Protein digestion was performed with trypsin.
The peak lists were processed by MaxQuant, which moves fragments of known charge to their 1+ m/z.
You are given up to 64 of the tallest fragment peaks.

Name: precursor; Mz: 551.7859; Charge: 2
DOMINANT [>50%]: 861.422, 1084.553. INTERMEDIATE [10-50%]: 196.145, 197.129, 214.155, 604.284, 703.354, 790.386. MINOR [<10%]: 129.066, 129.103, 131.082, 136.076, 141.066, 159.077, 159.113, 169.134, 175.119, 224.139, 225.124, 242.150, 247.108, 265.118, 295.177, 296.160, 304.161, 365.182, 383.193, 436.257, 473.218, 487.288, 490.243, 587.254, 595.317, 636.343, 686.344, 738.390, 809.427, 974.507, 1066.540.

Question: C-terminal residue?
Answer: Arginine, i.e. R.

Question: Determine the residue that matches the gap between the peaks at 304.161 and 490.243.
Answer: The gap comes to 186.082. The residue that fits is tryptophan (W), residue mass 186.079.

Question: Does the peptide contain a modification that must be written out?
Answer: No, nothing to report.

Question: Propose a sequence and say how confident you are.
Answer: QIASVNWER - 99%

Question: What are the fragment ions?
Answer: int AS-CO (131.082), int AS-H2O (141.066), int AS (159.077), y1 (175.119), a2 (214.155), b2-H2O (224.139), b2-NH3 (225.124), b2 (242.150), b3-H2O (295.177), b3-NH3 (296.160), y2 (304.161), b4-NH3 (383.193), y3-NH3 (473.218), y3 (490.243), y4-NH3 (587.254), b6-H2O (595.317), y4 (604.284), y5 (703.354), y6 (790.386), y7 (861.422), y8 (974.507)

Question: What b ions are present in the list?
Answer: b2.